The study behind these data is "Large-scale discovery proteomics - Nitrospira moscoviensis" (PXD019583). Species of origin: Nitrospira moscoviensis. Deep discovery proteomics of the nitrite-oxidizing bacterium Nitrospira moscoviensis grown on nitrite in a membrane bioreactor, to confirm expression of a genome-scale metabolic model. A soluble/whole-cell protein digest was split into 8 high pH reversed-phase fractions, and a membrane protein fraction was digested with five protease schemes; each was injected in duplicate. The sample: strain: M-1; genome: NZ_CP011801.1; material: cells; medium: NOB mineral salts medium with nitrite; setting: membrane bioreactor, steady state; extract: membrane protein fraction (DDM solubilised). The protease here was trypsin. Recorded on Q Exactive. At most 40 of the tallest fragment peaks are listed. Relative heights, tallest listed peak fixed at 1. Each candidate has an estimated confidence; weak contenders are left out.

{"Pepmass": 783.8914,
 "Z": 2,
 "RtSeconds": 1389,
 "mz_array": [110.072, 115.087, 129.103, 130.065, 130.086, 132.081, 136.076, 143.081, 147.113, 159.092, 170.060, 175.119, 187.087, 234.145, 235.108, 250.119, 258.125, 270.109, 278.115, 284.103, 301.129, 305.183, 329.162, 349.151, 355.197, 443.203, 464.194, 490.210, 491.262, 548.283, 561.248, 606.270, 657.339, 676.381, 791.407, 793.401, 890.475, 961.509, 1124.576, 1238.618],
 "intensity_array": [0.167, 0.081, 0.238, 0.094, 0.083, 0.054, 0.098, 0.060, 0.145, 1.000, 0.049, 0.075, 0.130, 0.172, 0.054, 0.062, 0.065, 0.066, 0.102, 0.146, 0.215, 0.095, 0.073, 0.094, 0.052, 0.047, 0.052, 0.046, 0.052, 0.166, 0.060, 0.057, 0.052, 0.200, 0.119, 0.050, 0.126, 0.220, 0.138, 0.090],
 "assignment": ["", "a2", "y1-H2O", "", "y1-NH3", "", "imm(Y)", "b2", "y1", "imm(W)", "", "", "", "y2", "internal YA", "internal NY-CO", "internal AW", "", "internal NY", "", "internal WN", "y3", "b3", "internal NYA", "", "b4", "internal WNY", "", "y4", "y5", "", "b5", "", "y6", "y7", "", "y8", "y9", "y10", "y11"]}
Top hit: AAWNYAVDKGWASK [0.99]
PTMs: none
Precursor mass error: +3.6 ppm
Explained intensity: 79%
Bond coverage: 12 of 13
Source protein: 2-oxoglutarate:ferredoxin oxidoreductase, gamma subunit (forC, A0A0K2G856)
Position in protein: 211-224
Order not shown by the fragments: none